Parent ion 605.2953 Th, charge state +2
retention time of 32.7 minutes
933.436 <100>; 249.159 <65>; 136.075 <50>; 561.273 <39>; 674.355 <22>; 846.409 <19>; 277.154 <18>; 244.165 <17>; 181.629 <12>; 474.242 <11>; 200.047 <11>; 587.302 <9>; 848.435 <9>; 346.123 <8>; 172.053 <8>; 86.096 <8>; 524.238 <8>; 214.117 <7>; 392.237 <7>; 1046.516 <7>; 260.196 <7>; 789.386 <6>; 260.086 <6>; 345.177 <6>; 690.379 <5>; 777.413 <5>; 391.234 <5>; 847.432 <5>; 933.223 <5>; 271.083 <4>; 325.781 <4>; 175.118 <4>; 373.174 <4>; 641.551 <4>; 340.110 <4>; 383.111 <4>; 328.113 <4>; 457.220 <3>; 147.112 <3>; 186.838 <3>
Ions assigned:
175.12 → y1
474.24 → y5
561.27 → y6
674.36 → y7
789.39 → y8
846.41 → y9
933.44 → y10
1046.52 → y11
277.15 → b2
457.22 → y5-NH3
249.16 → a2
260.09 → int. SGD
373.17 → int. LSGD
86.10 → imm. L/I
136.08 → imm. Y
Putative peptide: YLSGDISGGNAR
Confidence: firm
Mods: none
Chemical formula: C50H80N16O19
Monoisotopic mass: 1208.5786 Da
Mass error: -2.1 ppm
Matched intensity: 69%
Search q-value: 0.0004

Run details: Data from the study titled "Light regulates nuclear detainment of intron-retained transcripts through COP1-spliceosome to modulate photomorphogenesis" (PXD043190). The biological material was derived from Arabidopsis thaliana. Immunoprecipitation of tagged DCS proteins, on-bead Lys-C/trypsin digestion, StageTip cleanup; Easy-nLC 1200 with a 35 cm C18 column, 75 min gradient; Orbitrap Eclipse DDA with HCD fragmentation and ion-trap MS2. The sample: genotype: DCS2 overexpression (YFP tag); treatment: immunoprecipitation bait DCS2 (YFP tag). Protease for the digest: trypsin. Peptide fragmentation: HCD.